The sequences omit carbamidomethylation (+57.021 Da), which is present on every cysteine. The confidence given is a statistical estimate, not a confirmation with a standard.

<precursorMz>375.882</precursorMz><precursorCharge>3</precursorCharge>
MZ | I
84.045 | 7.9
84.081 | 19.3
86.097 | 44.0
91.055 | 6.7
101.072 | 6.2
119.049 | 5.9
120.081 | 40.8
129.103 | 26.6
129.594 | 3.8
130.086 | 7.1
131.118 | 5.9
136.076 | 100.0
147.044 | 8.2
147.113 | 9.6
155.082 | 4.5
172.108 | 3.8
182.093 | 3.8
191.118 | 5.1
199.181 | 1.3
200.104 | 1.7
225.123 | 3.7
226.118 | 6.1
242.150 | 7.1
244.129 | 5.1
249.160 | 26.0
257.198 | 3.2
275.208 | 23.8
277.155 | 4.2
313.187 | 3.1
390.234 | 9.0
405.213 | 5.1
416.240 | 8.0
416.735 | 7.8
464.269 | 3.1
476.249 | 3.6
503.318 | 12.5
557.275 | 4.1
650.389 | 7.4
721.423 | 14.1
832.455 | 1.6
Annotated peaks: {"y1 +K": 147.113, "y2 +K": 275.208, "y3 +D": 390.234, "y4 +L": 503.318, "y5 +F": 650.389, "y6 +A": 721.423, "b2 +YL": 277.155, "b3 +Q": 405.213, "b4 +A": 476.249, "y1-H2O": 129.103, "y1-NH3": 130.086, "y2-H2O": 257.198, "y2-NH3²⁺": 129.594, "y7-NH3": 832.455, "y7-H2O²⁺": 416.240, "y7-NH3²⁺": 416.735, "a2": 249.160, "int. QA-CO": 172.108, "int. QA": 200.104, "int. LQ": 242.150, "int. DK": 244.129, "int. LQA": 313.187, "Q-NH3 immonium": 84.045, "K-NH3 immonium": 84.081, "L/I immonium": 86.097, "Q immonium": 101.072, "F immonium": 120.081, "Y immonium": 136.076}
Top candidate: YLQAFLDKK
Confidence: confident, 99%
Not ruled out: none found
Modified residues: none
Formula: C54H84N12O14
Theoretical neutral mass: 1124.6230 Da
Matched intensity: 88%
Bonds covered: 7 of 8
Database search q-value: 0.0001
Species: Helicobacter pylori
Stretches of unproven order: Y1-L2

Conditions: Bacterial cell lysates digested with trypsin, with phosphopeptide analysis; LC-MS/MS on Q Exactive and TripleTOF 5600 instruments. Conditions of this sample: organism: Helicobacter pylori. The protease used was trypsin.